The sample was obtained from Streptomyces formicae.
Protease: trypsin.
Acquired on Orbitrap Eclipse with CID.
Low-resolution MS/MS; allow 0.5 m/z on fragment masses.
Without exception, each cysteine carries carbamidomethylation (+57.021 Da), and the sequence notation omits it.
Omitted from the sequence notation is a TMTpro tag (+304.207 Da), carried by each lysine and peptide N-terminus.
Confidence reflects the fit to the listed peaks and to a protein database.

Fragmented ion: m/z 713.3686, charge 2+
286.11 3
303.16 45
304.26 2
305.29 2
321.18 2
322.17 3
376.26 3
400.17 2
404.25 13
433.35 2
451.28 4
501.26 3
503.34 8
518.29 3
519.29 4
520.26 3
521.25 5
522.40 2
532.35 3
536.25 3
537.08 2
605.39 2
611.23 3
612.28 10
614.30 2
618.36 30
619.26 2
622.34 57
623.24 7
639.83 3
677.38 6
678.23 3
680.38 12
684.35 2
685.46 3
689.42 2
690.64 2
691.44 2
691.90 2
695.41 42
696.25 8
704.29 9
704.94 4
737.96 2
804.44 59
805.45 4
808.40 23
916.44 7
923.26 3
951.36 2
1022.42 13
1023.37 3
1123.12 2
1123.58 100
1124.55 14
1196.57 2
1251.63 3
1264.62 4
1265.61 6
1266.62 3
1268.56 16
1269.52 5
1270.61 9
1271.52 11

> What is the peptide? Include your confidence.
VVDADFGDQR, 0.99

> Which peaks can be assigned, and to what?
303.16 (y2 +QR); 622.34 (y5 +FGD); 808.40 (y7 +AD); 1022.42 (y9 +VD); 404.25 (b1 +V); 503.34 (b2 +V); 618.36 (b3 +D); 689.42 (b4 +A); 804.44 (b5 +D); 951.36 (b6 +F); 1123.58 (b8 +GD); 1251.63 (b9 +Q); 286.11 (y2-NH3); 400.17 (y3-H2O); 376.26 (a1); 704.29 (precursor-H2O^2+); 619.26 (b3 isotope); 623.24 (y5 isotope); 805.45 (b5 isotope); 1023.37 (y9 isotope); 1124.55 (b8 isotope)

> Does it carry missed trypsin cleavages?
It has none.

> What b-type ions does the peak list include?
b1, b2, b3, b4, b5, b6, b8 and b9.

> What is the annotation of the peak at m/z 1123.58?
m/z 1123.58, ion b8, the first 8 residues (VVDADFGD), charge 1+.

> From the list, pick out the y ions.
y2, y5, y7 and y9.